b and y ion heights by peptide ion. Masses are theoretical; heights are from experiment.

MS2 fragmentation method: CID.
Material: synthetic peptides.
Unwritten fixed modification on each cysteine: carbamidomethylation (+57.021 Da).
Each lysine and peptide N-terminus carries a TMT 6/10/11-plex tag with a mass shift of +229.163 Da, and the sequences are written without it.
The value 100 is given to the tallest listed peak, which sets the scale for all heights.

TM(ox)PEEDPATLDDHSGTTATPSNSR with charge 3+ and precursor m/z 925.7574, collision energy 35
478.253: 9 "b2"
560.279: 60 "y5"
608.289: 23 "y12++"
661.326: 29 "y6"
704.349: 6 "b4"
732.363: 20 "y7"
830.382: 6 "y16++"
833.411: 29 "y8"
849.380: 26 "b13++"
892.896: 54 "b14++"
914.427: 51 "y18++"
934.459: 9 "y9"
948.418: 100 "b6"
971.931: 9 "b16++"
991.480: 51 "y10"
1022.454: 6 "b17++"
1036.462: 3 "y20++"
1057.973: 9 "b18++"
1078.512: 54 "y11"
1116.508: 9 "b8"
1149.510: 14 "y22++"
1200.539: 3 "b21++"
1215.571: 11 "y12"
1217.556: 3 "b9"
1223.027: 3 "y23++"
1301.077: 3 "b23++"
1330.640: 11 "b10"
1445.667: 26 "b11"
1558.709: 3 "y15"
1560.694: 20 "b12"

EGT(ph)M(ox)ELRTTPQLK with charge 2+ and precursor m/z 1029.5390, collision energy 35
359.213: 8 "b1"
376.276: 20 "y1"
416.234: 3 "b2"
489.360: 14 "y2"
593.379: 4 "y8++"
597.248: 3 "b3"
617.418: 3 "y3"
657.901: 5 "y9++"
714.471: 100 "y4"
721.333: 1 "b10++"
731.418: 8 "y10++"
744.284: 2 "b4"
785.363: 3 "b11++"
815.519: 17 "y5"
841.905: 8 "b12++"
850.436: 6 "y12++"
873.326: 15 "b5"
916.567: 20 "y6"
986.410: 11 "b6"
1072.668: 20 "y7"
1142.511: 8 "b7"
1185.752: 36 "y8"
1243.559: 3 "b8"
1314.794: 12 "y9"
1344.607: 8 "b9"
1461.830: 37 "y10"
1569.718: 3 "b11"
1682.802: 10 "b12"
1699.865: 5 "y12"

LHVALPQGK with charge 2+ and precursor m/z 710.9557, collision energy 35
343.254: 30 "b1"
376.276: 21 "y1"
433.297: 7 "y2"
480.313: 23 "b2"
539.832: 9 "y8++"
561.356: 26 "y3"
579.382: 27 "b3"
650.419: 35 "b4"
658.409: 100 "y4"
763.503: 58 "b5"
771.493: 25 "y5"
842.530: 36 "y6"
860.556: 26 "b6"
941.598: 18 "y7"
988.614: 6 "b7"
1045.636: 5 "b8"
1078.657: 37 "y8"

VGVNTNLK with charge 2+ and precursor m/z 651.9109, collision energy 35
329.239: 37 "b1"
376.276: 43 "y1"
386.260: 26 "b2"
485.328: 35 "b3"
489.360: 19 "y2"
599.371: 26 "b4"
603.403: 27 "y3"
700.419: 14 "b5"
704.450: 25 "y4"
814.462: 20 "b6"
818.493: 64 "y5"
917.562: 16 "y6"
927.546: 29 "b7"
974.583: 100 "y7"

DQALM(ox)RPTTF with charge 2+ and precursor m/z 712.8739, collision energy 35
345.197: 100 "b1"
480.760: 50 "b6++"
630.334: 50 "b9++"
657.377: 50 "b4"
1080.551: 50 "y9"

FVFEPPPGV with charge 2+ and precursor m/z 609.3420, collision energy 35
272.160: 2 "y3"
369.213: 7 "y4"
377.239: 3 "b1"
466.266: 98 "y5"
476.307: 4 "b2"
595.309: 1 "y6"
623.375: 3 "b3"
752.418: 100 "b4"
849.471: 8 "b5"
946.524: 2 "b6"

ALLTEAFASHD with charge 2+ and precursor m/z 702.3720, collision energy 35
271.104: 18 "y2"
288.624: 1 "y5++"
301.207: 7 "b1"
324.143: 1 "y6++"
358.136: 13 "y3"
414.291: 12 "b2"
429.173: 9 "y4"
495.730: 9 "y9++"
527.375: 8 "b3"
552.272: 4 "y10++"
576.241: 11 "y5"
628.423: 22 "b4"
635.853: 22 "b10++"
647.278: 22 "y6"
757.466: 100 "b5"
776.321: 4 "y7"
828.503: 43 "b6"
877.369: 6 "y8"
975.571: 38 "b7"
990.453: 5 "y9"
1046.608: 42 "b8"
1103.537: 4 "y10"
1133.640: 42 "b9"

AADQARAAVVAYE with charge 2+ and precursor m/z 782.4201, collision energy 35
301.207: 5 "b1"
311.124: 6 "y2"
372.244: 5 "b2"
421.738: 4 "b6++"
457.256: 2 "b7++"
487.271: 50 "b3"
492.775: 12 "b8++"
542.309: 25 "b9++"
591.843: 39 "b10++"
596.801: 1 "y11++"
615.330: 5 "b4"
627.362: 100 "b11++"
686.367: 5 "b5"
708.893: 74 "b12++"
722.372: 8 "y7"
842.468: 3 "b6"
878.473: 3 "y8"
913.505: 1 "b7"
949.510: 5 "y9"
984.542: 4 "b8"
1077.569: 43 "y10"
1083.611: 10 "b9"
1182.679: 10 "b10"
1192.596: 4 "y11"
1253.716: 11 "b11"
1263.633: 7 "y12"